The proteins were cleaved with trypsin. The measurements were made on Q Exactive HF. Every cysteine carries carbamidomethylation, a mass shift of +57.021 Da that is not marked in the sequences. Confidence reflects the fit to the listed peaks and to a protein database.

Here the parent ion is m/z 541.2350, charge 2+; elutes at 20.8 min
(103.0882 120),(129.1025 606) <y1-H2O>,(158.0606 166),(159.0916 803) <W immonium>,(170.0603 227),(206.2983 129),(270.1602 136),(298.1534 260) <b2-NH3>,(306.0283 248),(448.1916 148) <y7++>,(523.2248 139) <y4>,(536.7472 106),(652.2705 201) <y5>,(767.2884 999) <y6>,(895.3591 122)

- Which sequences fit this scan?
  WKDESCEK, near certain

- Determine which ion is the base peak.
  The peak at m/z 767.2884 is assigned to y6, which represents the last 6 residues (DESCEK), charge 1+.

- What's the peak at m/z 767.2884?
  The signal at m/z 767.2884 is annotated y6: the last 6 residues (DESCEK), charge 1+.

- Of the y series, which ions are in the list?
  y4, y5, y6 and y7.

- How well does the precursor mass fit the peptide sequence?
  The calculated value is m/z 541.2346, and the resulting error is +0.8 ppm.